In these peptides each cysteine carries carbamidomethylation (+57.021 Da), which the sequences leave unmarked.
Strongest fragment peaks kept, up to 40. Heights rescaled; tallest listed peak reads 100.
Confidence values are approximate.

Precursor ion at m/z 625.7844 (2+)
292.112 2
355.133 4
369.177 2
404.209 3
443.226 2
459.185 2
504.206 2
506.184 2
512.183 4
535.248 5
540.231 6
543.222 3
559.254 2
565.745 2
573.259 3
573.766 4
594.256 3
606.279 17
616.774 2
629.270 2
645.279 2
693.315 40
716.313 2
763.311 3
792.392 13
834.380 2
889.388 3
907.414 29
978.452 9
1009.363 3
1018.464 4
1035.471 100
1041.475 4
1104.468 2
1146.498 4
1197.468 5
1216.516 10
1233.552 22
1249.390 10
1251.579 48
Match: SQGADVSAMEQK (prob. 99%)
Mods: none | Formula: C49H83N15O21S | Calculated monoisotopic mass: 1249.5609 Da | Backbone bonds with an ion: 9 of 11 | From protein: Protein kinase domain-containing protein (PDIGIT_LOCUS10960, A0A9W4UKV3) | Position in protein: 586-597 | Residues the ladder does not order: S1-Q2, E10-Q11
Identified fragments: y(3)+ = 404.209 | y(4)+ = 535.248 | y(5)+ = 606.279 | y(6)+ = 693.315 | y(7)+ = 792.392 | y(8)+ = 907.414 | y(9)+ = 978.452 | y(10)+ = 1035.471 | b(5)+ = 459.185 | b(7)+ = 645.279 | b(8)+ = 716.313 | b(11)+ = 1104.468 | y(8)-H2O+ = 889.388 | y(10)-NH3+ = 1018.464 | y(11)-NH3+ = 1146.498 | y(11)-H2O++ = 573.259 | y(11)-NH3++ = 573.766 | b(6)-H2O+ = 540.231 | precursor-H2O++ = 616.774

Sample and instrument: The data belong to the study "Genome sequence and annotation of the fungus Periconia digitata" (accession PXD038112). This sample is of Periconia digitata origin. Mycelium ground in liquid nitrogen, sequential Tris/NaCl/urea/guanidine extraction, reduction, alkylation, trypsin digestion, C18 cleanup; nanoUHPLC timsTOF Pro PASEF DDA, Aurora C18 column, 57 min gradient. Conditions of this sample: strain: Y3 (CNCM I-4278); material: mycelium. Proteins were subjected to digestion with trypsin. What were the spectra measured on? timsTOF Pro.